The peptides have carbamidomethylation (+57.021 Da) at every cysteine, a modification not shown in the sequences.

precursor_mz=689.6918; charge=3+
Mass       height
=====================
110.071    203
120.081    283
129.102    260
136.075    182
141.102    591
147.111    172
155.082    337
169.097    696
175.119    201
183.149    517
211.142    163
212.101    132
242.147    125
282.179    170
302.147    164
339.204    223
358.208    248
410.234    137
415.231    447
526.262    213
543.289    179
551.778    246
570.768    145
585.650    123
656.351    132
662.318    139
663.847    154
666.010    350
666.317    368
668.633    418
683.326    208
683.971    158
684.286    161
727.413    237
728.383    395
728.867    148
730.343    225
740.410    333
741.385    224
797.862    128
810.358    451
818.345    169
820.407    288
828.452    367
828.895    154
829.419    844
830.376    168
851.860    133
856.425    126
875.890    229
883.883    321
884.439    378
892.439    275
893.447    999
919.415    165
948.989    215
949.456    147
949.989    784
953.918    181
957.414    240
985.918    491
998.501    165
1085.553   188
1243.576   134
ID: APIQW[Oxidation]EERNVTAIQGPGGK (90%)
Formula: C90H143N27O29; Precursor error: -0.5 ppm; Intensity explained: 56%; Bonds covered: 13 of 18; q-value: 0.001; Precursor neutral mass: 2066.054 Da; Order not fixed by the main ion series: E7-N9, A12-I13, P16-G18
Interpreted peaks:
129.102 → y_1-H2O
141.102 → a_2
147.111 → y_1
155.082 → GP internal
169.097 → b_2
183.149 → PI-CO internal
211.142 → PI internal
212.101 → GPG internal
242.147 → IQ internal
282.179 → b_3
339.204 → PIQ internal
358.208 → y_4
410.234 → b_4
415.231 → y_5
526.262 → y_6-NH3
543.289 → y_6
570.768 → b_9++
662.318 → b_11-NH3++
663.847 → y_13++
666.010 → y_18+++
727.413 → y_8
728.383 → y_14++
820.407 → y_15-H2O++
828.452 → y_9
829.419 → y_15++
884.439 → y_16-H2O++
893.447 → y_16++
949.989 → y_17++
998.501 → y_18++

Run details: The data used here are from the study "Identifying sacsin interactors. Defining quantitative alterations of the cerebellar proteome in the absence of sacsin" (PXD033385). The study's record names Homo sapiens and Mus musculus. Recorded for this sample: strain: C57BL/6; material: cerebellum; genotype: wild type; extract: whole tissue lysate (8 M urea); method: Orbitrap Exploris 480. The proteins were cleaved with trypsin. Dissociation method: HCD.